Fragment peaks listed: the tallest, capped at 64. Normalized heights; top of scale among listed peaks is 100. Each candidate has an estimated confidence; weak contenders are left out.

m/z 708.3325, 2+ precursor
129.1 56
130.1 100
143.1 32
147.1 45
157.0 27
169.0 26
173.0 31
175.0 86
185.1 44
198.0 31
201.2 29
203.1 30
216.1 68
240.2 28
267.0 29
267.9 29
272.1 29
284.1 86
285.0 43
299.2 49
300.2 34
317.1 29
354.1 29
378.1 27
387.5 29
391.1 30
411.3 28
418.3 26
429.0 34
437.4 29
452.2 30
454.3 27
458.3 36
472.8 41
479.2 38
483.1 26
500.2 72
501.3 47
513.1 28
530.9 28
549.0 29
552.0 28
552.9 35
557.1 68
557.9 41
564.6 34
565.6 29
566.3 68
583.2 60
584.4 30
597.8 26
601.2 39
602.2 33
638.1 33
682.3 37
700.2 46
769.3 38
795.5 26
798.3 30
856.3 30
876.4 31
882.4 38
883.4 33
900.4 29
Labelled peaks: 147.1 = y1 +K; 284.1 = y2 +H; 798.3 = y6; 203.1 = b2 +TT; 317.1 = b3 +N; 418.3 = b4 +T; 129.1 = y1-18; 900.4 = y8-98; 185.1 = b2-18; 299.2 = b3-18; 175.0 = a2
Sequence: TTNTSLVTS[Phospho]FHK (55%); alternatively TTNTSLVT[Phospho]SFHK (45%)
Protein: RB1-inducible coiled-coil protein 1 (Rb1cc1, Q9ESK9)
Location: 249-260
Species: Mus musculus

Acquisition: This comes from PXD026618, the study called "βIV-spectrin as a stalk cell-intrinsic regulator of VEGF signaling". The biological material was derived from Mus musculus. Sample conditions: material: endothelial cells; extract: phosphopeptide enrichment, Fe-NTA. Tandem mass spectra were obtained on Orbitrap Fusion Lumos. Fragments were measured at unit resolution, so match them within 0.5 m/z.